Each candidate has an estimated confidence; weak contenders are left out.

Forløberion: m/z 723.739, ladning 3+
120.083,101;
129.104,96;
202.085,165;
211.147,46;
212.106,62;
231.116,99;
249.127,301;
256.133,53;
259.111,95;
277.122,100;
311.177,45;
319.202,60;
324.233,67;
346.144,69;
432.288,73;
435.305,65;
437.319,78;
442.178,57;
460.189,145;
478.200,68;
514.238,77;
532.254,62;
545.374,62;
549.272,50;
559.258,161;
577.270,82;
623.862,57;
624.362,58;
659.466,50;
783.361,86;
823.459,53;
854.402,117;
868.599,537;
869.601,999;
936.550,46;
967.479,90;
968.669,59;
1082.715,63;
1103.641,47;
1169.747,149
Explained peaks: y6 (783.361); y7 (854.402); y8 (967.479); b10 (1103.641); b4-NH3(2+) (211.147); imm F (120.083)
Call: KIPVYAFVGQVLAYDEQTK (prob. 60%); alternatively something unlisted (prob. 40%)

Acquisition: Sample conditions: material: bacterial cells; medium: meat simulation medium; time: exponential growth phase. Digestion of the proteins employed trypsin. Run on Q Exactive HF-X, fragmented with HCD.